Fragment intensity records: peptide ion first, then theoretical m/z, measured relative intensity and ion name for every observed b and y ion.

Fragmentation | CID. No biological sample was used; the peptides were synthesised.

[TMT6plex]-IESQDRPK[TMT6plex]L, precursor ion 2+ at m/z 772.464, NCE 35
343.254/8 [b1]
371.760/5 [y4 2+]
472.297/15 [b2]
489.360/2 [y2]
528.288/1 [b7 2+]
536.819/20 [y7 2+]
559.329/3 [b3]
586.413/27 [y3]
601.341/1 [y8 2+]
687.387/7 [b4]
706.917/9 [b8 2+]
742.514/100 [y4]
802.414/81 [b5]
857.541/4 [y5]
958.516/13 [b6]
985.599/3 [y6]
1055.568/2 [b7]
1072.631/17 [y7]
1201.674/14 [y8]

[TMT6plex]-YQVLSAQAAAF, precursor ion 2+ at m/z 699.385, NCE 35
507.256/12 [y5]
620.361/37 [b3]
665.325/25 [y7]
733.445/100 [b4]
820.477/12 [b5]
891.514/25 [b6]
1019.572/25 [b7]
1090.609/25 [b8]

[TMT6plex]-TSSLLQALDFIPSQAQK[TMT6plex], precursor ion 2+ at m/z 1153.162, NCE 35
376.276/3 [y1]
418.250/2 [b2]
504.334/4 [y2]
505.282/6 [b3]
575.371/6 [y3]
618.366/10 [b4]
703.430/4 [y4]
731.450/13 [b5]
790.462/2 [y5]
859.509/22 [b6]
887.515/100 [y6]
930.546/20 [b7]
1000.599/13 [y7]
1043.630/15 [b8]
1158.657/16 [b9]
1262.694/15 [y9]
1305.725/25 [b10]
1375.778/11 [y10]
1418.809/41 [b11]
1446.815/10 [y11]
1574.874/5 [y12]
1687.958/3 [y13]
1801.990/1 [b15]
1930.048/1 [b16]

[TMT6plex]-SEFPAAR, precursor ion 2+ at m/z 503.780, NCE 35
175.119/40 [y1]
246.156/15 [y2]
281.161/19 [y5 2+]
317.193/16 [y3]
414.246/25 [y4]
446.245/98 [b2]
561.314/86 [y5]
593.313/100 [b3]
690.357/30 [y6]
761.403/79 [b5]
832.440/79 [b6]